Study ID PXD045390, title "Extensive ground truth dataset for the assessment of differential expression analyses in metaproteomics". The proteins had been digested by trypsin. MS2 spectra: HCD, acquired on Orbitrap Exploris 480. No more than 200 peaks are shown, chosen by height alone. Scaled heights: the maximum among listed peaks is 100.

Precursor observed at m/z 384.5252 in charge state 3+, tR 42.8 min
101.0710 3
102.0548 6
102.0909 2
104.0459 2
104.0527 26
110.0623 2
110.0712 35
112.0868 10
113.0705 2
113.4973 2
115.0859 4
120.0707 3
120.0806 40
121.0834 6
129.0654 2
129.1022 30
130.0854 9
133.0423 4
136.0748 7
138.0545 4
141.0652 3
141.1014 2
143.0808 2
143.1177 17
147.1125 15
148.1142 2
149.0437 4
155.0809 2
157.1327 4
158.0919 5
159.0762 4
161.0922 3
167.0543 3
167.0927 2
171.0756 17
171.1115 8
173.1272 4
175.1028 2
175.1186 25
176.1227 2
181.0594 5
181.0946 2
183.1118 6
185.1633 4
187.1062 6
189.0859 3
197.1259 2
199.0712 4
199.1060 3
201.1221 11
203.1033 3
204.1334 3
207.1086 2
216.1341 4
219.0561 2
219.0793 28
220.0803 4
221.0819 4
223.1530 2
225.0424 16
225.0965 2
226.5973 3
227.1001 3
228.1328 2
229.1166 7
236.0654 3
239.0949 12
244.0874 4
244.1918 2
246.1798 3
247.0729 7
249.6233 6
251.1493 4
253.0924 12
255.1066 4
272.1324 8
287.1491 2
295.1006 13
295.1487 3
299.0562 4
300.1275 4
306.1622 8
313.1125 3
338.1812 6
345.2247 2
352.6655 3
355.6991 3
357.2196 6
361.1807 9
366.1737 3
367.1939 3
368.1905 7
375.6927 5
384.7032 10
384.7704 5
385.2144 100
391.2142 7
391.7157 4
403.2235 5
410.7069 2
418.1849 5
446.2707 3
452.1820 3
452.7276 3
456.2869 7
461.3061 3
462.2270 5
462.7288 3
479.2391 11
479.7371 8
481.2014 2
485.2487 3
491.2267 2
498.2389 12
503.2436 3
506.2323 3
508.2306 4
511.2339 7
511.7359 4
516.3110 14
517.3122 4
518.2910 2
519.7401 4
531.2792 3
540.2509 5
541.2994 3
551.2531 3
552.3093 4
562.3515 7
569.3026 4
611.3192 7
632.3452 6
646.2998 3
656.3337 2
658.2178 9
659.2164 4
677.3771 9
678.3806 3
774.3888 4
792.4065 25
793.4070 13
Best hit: LDMDDTSKVK (prob. 0.99)
Modifications: none
Formula: C47H82N12O19S
Monoisotopic mass: 1150.5540 Da
Share of listed intensity explained: 18%
Bond coverage: 8 of 9
Precursor neutral mass: 1150.554 Da
Stretches of unproven order: S7-K8
Ions assigned: 104.0527 [M immonium]; 129.1022 [y1-H2O]; 130.0854 [y1-NH3]; 147.1125 [y1]; 148.1142 [y1 isotope]; 201.1221 [a2]; 229.1166 [b2]; 246.1798 [y2]; 461.3061 [y4]; 462.2270 [y8++]; 462.7288 [y8++ isotope]; 519.7401 [y9++]; 562.3515 [y5]; 677.3771 [y6]; 678.3806 [y6 isotope]; 774.3888 [y7-H2O]; 792.4065 [y7]; 793.4070 [y7 isotope]